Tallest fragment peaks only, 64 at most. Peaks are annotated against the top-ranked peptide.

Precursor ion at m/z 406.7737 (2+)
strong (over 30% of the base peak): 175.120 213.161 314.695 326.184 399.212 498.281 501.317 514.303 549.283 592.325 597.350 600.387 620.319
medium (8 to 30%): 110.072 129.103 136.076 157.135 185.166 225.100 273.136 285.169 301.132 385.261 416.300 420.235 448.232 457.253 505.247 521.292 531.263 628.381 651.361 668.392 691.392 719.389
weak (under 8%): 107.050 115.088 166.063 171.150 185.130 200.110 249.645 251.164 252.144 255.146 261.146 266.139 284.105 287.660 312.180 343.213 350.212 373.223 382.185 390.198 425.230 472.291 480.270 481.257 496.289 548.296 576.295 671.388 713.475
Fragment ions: y1 +R 175.120, y3 +IP 385.261, y4 +S 472.291, y5 +K 600.387, y6 +L 713.475, b2 +VL 213.161, y2-NH3 255.146, a2 185.166
Rank 1: VLKSIPR (75%)
Observed mass: 811.533 Da

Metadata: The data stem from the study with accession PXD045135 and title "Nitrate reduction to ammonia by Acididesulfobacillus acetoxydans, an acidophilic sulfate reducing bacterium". The biological material was derived from Acididesulfobacillus acetoxydans. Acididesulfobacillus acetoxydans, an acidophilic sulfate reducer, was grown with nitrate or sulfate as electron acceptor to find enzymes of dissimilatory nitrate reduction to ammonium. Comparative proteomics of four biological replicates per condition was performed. Sample conditions: strain: DSM 29876; material: cells; medium: anoxic basal medium with glycerol and yeast extract; time: mid-exponential phase; treatment: sulfate as electron acceptor (20 mM sulfate). The protein sample was treated with trypsin for digestion. Instrument: Orbitrap Exploris 480 (fragmentation by HCD).